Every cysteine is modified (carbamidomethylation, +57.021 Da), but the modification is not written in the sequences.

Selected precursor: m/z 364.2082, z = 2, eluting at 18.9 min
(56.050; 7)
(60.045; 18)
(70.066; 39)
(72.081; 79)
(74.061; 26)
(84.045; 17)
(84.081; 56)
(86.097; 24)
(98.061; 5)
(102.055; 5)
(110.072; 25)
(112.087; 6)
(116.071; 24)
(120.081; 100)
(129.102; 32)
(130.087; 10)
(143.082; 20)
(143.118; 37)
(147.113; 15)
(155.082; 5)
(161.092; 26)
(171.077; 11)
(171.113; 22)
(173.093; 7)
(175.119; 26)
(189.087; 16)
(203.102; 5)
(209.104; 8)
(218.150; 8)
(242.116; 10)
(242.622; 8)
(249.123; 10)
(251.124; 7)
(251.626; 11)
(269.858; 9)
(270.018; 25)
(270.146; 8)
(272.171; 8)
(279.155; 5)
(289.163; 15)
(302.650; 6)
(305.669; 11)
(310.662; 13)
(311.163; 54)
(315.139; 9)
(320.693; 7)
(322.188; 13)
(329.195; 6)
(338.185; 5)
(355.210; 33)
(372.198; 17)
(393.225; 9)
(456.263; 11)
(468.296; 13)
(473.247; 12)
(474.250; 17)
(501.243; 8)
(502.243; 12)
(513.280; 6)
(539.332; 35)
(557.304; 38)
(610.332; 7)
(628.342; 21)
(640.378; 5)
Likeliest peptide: STAIHAK
Reliability: 0.99
Could also be: none
Modified residues: none | Molecular formula: C31H54N10O10 | Calculated mass: 726.4024 Da | Precursor mass error: -0.8 ppm | Matched intensity: 34% | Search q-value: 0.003 | Protein: tRNA-uridine aminocarboxypropyltransferase 1 (DTWD1, Q8N5C7) | Residues: 106-112 | Organism: Homo sapiens | Precursor neutral mass: 726.402 Da | Order taken from the database: none
Fragment ions:
a1	60.045
immonium T	74.061
immonium K-NH3	84.081
immonium L/I	86.097
immonium H	110.072
y1-H2O	129.102
y1-NH3	130.087
y1	147.113
a2	161.092
b2-H2O	171.077
b2	189.087
y2	218.150
b3-H2O	242.116
y6^2+	320.693
int(AIH)	322.188
y3-NH3	338.185
y3	355.210
int(AIHA)	393.225
y4	468.296
y5	539.332
y6	640.378

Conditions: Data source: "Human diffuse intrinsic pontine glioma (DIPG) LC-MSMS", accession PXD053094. Derived from Homo sapiens. Experimental condition: material: anti-Flag immunoprecipitate from whole-cell lysate; extract: Flag affinity pull-down, SDS-PAGE gel bands. Digested with trypsin. Instrument used: Q Exactive HF. Fragmentation used: HCD.